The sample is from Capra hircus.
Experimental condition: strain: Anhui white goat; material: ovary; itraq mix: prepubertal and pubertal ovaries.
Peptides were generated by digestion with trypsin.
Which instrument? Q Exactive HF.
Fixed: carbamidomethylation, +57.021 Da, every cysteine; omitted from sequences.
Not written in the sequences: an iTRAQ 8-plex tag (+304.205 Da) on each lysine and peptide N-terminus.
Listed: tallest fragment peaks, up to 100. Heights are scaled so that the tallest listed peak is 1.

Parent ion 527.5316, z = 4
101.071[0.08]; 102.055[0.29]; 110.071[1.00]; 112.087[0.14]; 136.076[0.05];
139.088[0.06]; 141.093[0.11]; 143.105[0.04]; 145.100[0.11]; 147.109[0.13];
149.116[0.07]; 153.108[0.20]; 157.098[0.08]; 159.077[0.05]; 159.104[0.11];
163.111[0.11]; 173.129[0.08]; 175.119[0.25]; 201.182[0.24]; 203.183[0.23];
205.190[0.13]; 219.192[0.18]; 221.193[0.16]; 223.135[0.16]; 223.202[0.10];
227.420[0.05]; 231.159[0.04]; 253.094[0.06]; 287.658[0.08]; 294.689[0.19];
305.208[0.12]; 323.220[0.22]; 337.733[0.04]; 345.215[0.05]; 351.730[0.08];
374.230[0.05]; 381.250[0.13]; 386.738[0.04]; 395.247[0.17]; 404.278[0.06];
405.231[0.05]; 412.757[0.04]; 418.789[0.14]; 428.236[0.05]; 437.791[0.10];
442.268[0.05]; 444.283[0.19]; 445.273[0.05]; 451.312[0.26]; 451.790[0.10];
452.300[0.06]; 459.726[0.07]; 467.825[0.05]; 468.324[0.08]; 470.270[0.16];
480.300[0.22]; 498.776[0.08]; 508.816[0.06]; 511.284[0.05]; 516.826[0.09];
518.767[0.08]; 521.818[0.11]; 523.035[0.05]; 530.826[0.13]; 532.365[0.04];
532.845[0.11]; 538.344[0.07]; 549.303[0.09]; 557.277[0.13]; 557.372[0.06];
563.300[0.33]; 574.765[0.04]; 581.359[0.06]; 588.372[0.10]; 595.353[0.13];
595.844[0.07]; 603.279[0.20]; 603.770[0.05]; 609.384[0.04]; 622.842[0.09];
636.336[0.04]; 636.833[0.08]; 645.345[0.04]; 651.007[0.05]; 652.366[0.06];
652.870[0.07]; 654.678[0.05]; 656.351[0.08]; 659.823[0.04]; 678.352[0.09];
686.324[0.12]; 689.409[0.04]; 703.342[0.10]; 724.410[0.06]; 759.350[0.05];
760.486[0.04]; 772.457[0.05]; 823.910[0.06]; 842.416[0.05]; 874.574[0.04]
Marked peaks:
y1+ +R 175.119
y3++ +NR 223.135
y4++ +E 287.658
y5+ +E 703.342
y7++ +NT 459.726
y9++ +TE 574.765
y10++ +G 603.279
y11++ +I 659.823
y14++ +LQS 823.910
b1++ +R 231.159
b3++ +LQ 351.730
b4++ +S 395.247
b5++ +I 451.790
b6++ +G 480.300
b7++ +T 530.826
b8++ +E 595.353
b9++ +N 652.366
y3-NH3+ 428.236
y4-NH3+ 557.277
y5-NH3+ 686.324
b2-NH3+ 557.372
b4-NH3+ 772.457
b4-NH3++ 386.738
b7-H2O++ 521.818
precursor-H2O++++ 523.035
internal LQSI 442.268
imm Q 101.071
imm E 102.055
imm R-NH3 112.087
b9++ isotope 652.870
Ranked matches:
#1 RLQSIGTENTEENRR, firm, 99%
Modifications: only the fixed ones
Chemical formula: C78[13C]7H147N30[15N]O31
Intensity explained: 30%
Bond coverage: 12 of 14
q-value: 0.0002
Species: Capra hircus
Measured neutral mass: 2106.097 Da
Order not shown by the fragments: L2-Q3, N13-R14